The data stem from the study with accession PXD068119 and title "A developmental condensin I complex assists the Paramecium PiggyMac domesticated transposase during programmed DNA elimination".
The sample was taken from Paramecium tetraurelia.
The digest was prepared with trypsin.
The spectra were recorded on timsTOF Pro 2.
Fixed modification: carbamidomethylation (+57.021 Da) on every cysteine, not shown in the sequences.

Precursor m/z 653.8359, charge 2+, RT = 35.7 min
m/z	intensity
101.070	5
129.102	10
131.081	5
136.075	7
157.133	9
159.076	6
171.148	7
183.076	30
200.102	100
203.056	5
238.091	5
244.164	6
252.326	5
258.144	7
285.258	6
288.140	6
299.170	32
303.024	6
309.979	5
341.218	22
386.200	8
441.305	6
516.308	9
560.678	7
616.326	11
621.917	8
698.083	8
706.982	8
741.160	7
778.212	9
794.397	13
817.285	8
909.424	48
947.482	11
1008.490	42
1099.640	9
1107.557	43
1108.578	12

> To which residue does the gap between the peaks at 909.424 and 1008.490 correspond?
The observed gap, 99.066, agrees with the residue mass of valine (V), 99.068.

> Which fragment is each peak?
516.308: y4
794.397: y6
909.424: y7
1008.490: y8
1107.557: y9
200.102: b2
299.170: b3
129.102: y1-H2O
258.144: y2-NH3
386.200: y3-NH3
183.076: b2-NH3
101.070: imm. Q
136.075: imm. Y

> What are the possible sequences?
AQVVDYDLQQK, 0.99